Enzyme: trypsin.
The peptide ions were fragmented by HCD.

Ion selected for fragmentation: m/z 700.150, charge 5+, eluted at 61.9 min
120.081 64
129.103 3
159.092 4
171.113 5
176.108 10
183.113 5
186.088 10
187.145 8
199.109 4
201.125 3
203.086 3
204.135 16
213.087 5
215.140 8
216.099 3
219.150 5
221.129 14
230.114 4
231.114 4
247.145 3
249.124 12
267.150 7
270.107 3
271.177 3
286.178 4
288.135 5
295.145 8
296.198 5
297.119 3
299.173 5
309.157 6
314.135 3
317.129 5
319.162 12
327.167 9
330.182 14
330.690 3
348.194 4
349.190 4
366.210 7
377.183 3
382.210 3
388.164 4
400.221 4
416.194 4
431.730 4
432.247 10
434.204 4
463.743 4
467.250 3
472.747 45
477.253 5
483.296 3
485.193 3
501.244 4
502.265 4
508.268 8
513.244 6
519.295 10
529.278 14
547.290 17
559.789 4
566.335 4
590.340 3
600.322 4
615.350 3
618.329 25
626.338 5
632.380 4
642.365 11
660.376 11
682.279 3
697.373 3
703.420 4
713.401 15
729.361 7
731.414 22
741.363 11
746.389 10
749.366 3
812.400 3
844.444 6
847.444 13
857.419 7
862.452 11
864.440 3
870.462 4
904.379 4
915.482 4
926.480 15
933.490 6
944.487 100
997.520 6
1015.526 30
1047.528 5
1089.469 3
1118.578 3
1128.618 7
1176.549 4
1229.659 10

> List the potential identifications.
1. FTGAGILAMANAGPDTNGSQFFVTLAPTQWLDGK (0.99)

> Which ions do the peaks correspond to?
120.081 [F immonium], 129.103 [y1-H2O], 159.092 [W immonium], 171.113 [internal GI], 183.113 [internal VT-H2O], 186.088 [internal AN], 187.145 [internal TL-CO], 199.109 [internal PT], 201.125 [internal VT], 203.086 [internal AM], 204.135 [y2], 213.087 [internal PD], 215.140 [internal TL], 216.099 [internal TN], 219.150 [internal FV-CO], 221.129 [a2], 230.114 [internal TQ], 231.114 [b2-H2O], 247.145 [internal FV], 249.124 [b2], 267.150 [internal FF-CO], 270.107 [internal GPD], 286.178 [internal TLA], 288.135 [b3-H2O], 295.145 [internal FF], 299.173 [internal GAGI], 309.157 [internal PTQ-H2O], 314.135 [internal PDT], 317.129 [internal MAN], 319.162 [y3], 327.167 [internal PTQ], 330.182 [internal FVT-H2O], 348.194 [internal FVT], 349.190 [a4], 377.183 [b4], 388.164 [internal AMAN], 416.194 [b5-H2O], 432.247 [y4], 434.204 [b5], 463.743 [y8-H2O++], 472.747 [y8++], 508.268 [y9++], 513.244 [internal PTQW], 519.295 [a6], 529.278 [b6-H2O], 547.290 [b6], 600.322 [y5-H2O], 618.329 [y5], 632.380 [a7], 642.365 [b7-H2O], 660.376 [b7], 703.420 [a8], 713.401 [b8-H2O], 729.361 [y6-NH3], 731.414 [b8], 741.363 [internal PTQWLD], 746.389 [y6], 844.444 [b9-H2O], 847.444 [y7], 862.452 [b9], 915.482 [b10-H2O], 926.480 [y8-H2O], 933.490 [b10], 944.487 [y8], 997.520 [y9-H2O], 1015.526 [y9], 1047.528 [b11], 1118.578 [b12], 1128.618 [y10], 1229.659 [y11]

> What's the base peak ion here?
Peak at m/z 944.487, assigned y8: the last 8 residues (PTQWLDGK), charge 1+.